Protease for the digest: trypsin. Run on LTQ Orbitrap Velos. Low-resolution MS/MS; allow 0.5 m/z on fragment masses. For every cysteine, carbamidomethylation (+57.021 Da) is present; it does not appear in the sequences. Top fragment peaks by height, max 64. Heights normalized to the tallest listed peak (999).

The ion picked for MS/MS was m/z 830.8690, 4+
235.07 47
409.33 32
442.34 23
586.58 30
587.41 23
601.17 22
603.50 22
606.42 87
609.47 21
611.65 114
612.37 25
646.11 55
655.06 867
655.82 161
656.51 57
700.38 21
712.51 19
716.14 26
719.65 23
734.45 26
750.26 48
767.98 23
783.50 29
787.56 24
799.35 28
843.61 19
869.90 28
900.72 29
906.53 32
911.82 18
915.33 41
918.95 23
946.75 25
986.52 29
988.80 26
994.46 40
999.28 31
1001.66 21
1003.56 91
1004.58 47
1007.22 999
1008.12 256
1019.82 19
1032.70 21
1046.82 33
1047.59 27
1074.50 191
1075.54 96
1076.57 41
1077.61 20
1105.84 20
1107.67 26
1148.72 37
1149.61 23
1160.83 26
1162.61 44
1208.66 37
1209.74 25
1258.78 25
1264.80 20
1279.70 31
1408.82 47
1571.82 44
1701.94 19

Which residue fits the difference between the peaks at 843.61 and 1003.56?
The match is cysteine (C) with carbamidomethylation: gap 159.95, residue mass 160.03.

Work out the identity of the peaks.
[(1007.22, "b17(2+)"), (655.06, "y11(2+)"), (1074.50, "y9"), (1075.54, "y9 isotope"), (1003.56, "y8"), (606.42, "y10(2+)"), (1004.58, "y8 isotope"), (1148.72, "b10"), (906.53, "b8"), (409.33, "y3"), (986.52, "y8-NH3"), (734.45, "b6"), (1258.78, "y21(2+)"), (787.56, "b7-H2O"), (1149.61, "b10 isotope"), (442.34, "b4"), (609.47, "y5"), (1001.66, "b9-H2O"), (843.61, "y7")]

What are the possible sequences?
LAKEYEATLEDCCAKDDPHACYATVFDK
Assignment confidence: firm
Runners-up: none found

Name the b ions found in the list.
b4, b6, b8, b10 and b17.

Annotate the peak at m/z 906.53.
The m/z 906.53 peak is b8, meaning the first 8 residues (LAKEYEAT), charge 1+.

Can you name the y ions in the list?
y3, y5, y7, y8, y9, y10, y11 and y21.

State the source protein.
Albumin (ALB, A0AC11AW34), residues 372 to 399.